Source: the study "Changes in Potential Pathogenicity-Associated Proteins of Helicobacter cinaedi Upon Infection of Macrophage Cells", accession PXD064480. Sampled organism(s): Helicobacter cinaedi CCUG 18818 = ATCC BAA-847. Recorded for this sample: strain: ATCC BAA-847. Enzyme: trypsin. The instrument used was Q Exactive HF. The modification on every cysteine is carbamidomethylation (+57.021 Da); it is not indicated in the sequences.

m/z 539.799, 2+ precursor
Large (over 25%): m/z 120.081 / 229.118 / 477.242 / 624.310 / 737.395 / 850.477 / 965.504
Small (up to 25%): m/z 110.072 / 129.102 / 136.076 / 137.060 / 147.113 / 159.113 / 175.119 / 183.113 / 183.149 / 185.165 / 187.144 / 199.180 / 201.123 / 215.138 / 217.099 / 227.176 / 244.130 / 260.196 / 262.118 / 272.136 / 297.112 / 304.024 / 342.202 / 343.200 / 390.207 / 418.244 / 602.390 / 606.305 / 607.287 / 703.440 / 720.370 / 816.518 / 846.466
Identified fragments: [(175.119, "y1 +R"), (390.207, "y3 +TN"), (477.242, "y4 +S"), (624.310, "y5 +F"), (737.395, "y6 +L"), (850.477, "y7 +I"), (965.504, "y8 +D"), (229.118, "b2 +ID"), (342.202, "b3 +I"), (272.136, "y2-NH3"), (606.305, "y5-H2O"), (607.287, "y5-NH3"), (720.370, "y6-NH3"), (201.123, "a2"), (199.180, "internal-IL-CO"), (227.176, "internal-IL"), (120.081, "immonium F")]
Ranked matches:
- IDILFSTNR (99%)
Modifications: none; Intensity explained: 75%; Backbone bonds with an ion: 7 of 8; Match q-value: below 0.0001; Organism: Helicobacter cinaedi; Neutral mass: 1077.583 Da; Order taken from the database: T7-N8